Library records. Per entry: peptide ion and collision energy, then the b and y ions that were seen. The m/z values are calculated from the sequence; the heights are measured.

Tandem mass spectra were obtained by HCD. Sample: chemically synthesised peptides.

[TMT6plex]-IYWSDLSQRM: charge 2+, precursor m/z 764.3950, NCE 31
BEGIN PEAKS
> moz=150.058 i=4.0 ion=y1
> moz=343.254 i=88.0 ion=b1
> moz=434.218 i=4.0 ion=y3
> moz=506.318 i=33.0 ion=b2
> moz=521.250 i=7.0 ion=y4
> moz=634.334 i=100.0 ion=y5
> moz=689.869 i=23.0 ion=b9²⁺
> moz=692.397 i=10.0 ion=b3
> moz=749.361 i=9.0 ion=y6
> moz=779.429 i=8.0 ion=b4
> moz=836.393 i=12.0 ion=y7
> moz=894.456 i=80.0 ion=b5
> moz=1007.540 i=14.0 ion=b6
> moz=1022.472 i=18.0 ion=y8
> moz=1094.572 i=7.0 ion=b7
> moz=1185.536 i=34.0 ion=y9
END PEAKS

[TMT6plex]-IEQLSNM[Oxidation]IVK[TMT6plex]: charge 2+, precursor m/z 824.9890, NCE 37
BEGIN PEAKS
> moz=343.254 i=57.0 ion=b1
> moz=376.276 i=100.0 ion=y1
> moz=472.297 i=70.0 ion=b2
> moz=475.344 i=55.0 ion=y2
> moz=588.428 i=25.0 ion=y3
> moz=600.355 i=80.0 ion=b3
> moz=713.440 i=45.0 ion=b4
> moz=735.464 i=2.0 ion=y4
> moz=800.472 i=28.0 ion=b5
> moz=849.507 i=2.0 ion=y5
> moz=914.514 i=37.0 ion=b6
> moz=936.539 i=6.0 ion=y6
> moz=1049.623 i=1.0 ion=y7
> moz=1061.550 i=7.0 ion=b7
> moz=1174.634 i=4.0 ion=b8
> moz=1177.681 i=1.0 ion=y8
> moz=1273.702 i=2.0 ion=b9
> moz=1306.724 i=2.0 ion=y9
END PEAKS

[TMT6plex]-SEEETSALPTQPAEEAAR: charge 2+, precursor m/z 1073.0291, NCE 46
BEGIN PEAKS
> moz=175.119 i=84.0 ion=y1
> moz=246.156 i=15.0 ion=y2
> moz=317.193 i=79.0 ion=y3
> moz=446.236 i=100.0 ion=y4
> moz=575.287 i=73.0 ion=b3
> moz=646.315 i=5.0 ion=y6
> moz=704.330 i=68.0 ion=b4
> moz=743.368 i=34.0 ion=y7
> moz=805.378 i=46.0 ion=b5
> moz=892.410 i=66.0 ion=b6
> moz=963.447 i=41.0 ion=b7
> moz=1069.527 i=23.0 ion=y10
> moz=1076.531 i=12.0 ion=b8
> moz=1182.611 i=5.0 ion=y11
END PEAKS

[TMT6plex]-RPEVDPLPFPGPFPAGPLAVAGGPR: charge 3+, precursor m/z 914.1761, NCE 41
BEGIN PEAKS
> moz=175.119 i=3.0 ion=y1
> moz=272.172 i=2.0 ion=y2
> moz=306.687 i=8.0 ion=b3²⁺
> moz=329.193 i=2.0 ion=y3
> moz=356.221 i=2.0 ion=b4²⁺
> moz=386.215 i=6.0 ion=y4
> moz=386.271 i=21.0 ion=b1
> moz=413.735 i=85.0 ion=b5²⁺
> moz=419.251 i=1.0 ion=y9²⁺
> moz=457.252 i=11.0 ion=y5
> moz=462.261 i=24.0 ion=b6²⁺
> moz=518.803 i=20.0 ion=b7²⁺
> moz=531.806 i=9.0 ion=y12²⁺
> moz=556.320 i=10.0 ion=y6
> moz=567.329 i=14.0 ion=b8²⁺
> moz=605.341 i=2.0 ion=y13²⁺
> moz=612.367 i=9.0 ion=b3
> moz=627.357 i=14.0 ion=y7
> moz=640.864 i=6.0 ion=b9²⁺
> moz=689.390 i=1.0 ion=b10²⁺
> moz=711.435 i=5.0 ion=b4
> moz=717.901 i=3.0 ion=b11²⁺
> moz=730.904 i=2.0 ion=y16²⁺
> moz=740.441 i=4.0 ion=y8
> moz=766.427 i=2.0 ion=b12²⁺
> moz=826.462 i=100.0 ion=b5
> moz=837.494 i=18.0 ion=y9
> moz=894.516 i=30.0 ion=y10
> moz=923.515 i=4.0 ion=b6
> moz=965.553 i=19.0 ion=y11
> moz=1036.599 i=15.0 ion=b7
> moz=1062.605 i=74.0 ion=y12
> moz=1133.652 i=1.0 ion=b8
> moz=1209.674 i=8.0 ion=y13
> moz=1280.720 i=5.0 ion=b9
> moz=1306.727 i=8.0 ion=y14
> moz=1363.748 i=10.0 ion=y15
> moz=1434.794 i=2.0 ion=b11
> moz=1460.801 i=15.0 ion=y16
> moz=1607.869 i=2.0 ion=y17
> moz=1704.922 i=2.0 ion=y18
END PEAKS

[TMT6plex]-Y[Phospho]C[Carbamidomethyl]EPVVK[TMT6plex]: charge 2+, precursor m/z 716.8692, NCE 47
BEGIN PEAKS
> moz=376.276 i=100.0 ion=y1
> moz=473.200 i=83.0 ion=b1
> moz=475.344 i=61.0 ion=y2
> moz=574.413 i=9.0 ion=y3
> moz=633.231 i=41.0 ion=b2
> moz=671.465 i=41.0 ion=y4
> moz=762.273 i=45.0 ion=b3
> moz=800.508 i=4.0 ion=y5
> moz=859.326 i=16.0 ion=b4
> moz=958.394 i=9.0 ion=b5
END PEAKS